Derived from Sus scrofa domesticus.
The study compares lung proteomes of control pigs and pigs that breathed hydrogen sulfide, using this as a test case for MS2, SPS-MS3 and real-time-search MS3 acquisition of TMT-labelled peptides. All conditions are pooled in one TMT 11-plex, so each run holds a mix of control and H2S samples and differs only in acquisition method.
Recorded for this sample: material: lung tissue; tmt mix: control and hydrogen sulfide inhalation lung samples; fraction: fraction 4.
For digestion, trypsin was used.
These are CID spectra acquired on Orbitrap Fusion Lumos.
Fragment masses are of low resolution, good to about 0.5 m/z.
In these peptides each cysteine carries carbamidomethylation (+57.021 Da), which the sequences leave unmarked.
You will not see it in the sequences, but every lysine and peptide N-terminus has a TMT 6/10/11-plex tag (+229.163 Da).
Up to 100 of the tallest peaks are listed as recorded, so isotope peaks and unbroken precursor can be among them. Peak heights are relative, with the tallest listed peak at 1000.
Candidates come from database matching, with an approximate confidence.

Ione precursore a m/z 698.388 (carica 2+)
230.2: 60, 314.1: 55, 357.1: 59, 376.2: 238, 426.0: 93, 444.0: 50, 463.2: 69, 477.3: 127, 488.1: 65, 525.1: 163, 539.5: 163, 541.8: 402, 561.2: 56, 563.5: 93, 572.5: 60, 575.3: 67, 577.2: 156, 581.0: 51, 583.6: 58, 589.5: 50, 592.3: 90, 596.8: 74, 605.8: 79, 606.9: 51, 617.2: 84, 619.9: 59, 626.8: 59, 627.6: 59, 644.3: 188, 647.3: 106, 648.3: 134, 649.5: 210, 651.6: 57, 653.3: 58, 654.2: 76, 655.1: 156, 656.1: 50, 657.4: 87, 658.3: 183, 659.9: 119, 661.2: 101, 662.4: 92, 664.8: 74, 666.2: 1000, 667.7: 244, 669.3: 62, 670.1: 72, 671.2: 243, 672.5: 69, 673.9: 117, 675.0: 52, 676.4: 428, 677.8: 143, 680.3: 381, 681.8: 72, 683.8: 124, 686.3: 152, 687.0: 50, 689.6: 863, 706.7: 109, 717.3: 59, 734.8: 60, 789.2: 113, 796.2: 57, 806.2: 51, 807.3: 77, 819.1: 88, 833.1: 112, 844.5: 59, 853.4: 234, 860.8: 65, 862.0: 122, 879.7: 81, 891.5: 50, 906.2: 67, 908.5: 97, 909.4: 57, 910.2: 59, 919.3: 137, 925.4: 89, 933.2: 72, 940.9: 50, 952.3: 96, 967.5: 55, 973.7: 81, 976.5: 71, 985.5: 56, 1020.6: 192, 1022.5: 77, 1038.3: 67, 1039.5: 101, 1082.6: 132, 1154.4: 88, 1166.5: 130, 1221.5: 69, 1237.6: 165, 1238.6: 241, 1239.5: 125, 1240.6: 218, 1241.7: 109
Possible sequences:
1) GSNTCGITK [highly likely]
Modifications: only the fixed ones; Elemental formula: C52[13C]8H104N14[15N]2O19S; Monoisotopic mass: 1394.7593 Da; Intensity explained: 17%; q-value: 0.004; Measured neutral mass: 1394.761 Da; Stretches of unproven order: G1-S2
Assigned peaks: 376.2 y(1), 477.3 y(2), 647.3 y(4), 807.3 y(5), 908.5 y(6), 1022.5 y(7), 488.1 b(3), 806.2 b(6), 919.3 b(7), 1020.6 b(8), 561.2 a(4), 689.6 precursor-H2O²⁺, 909.4 y(6) M+1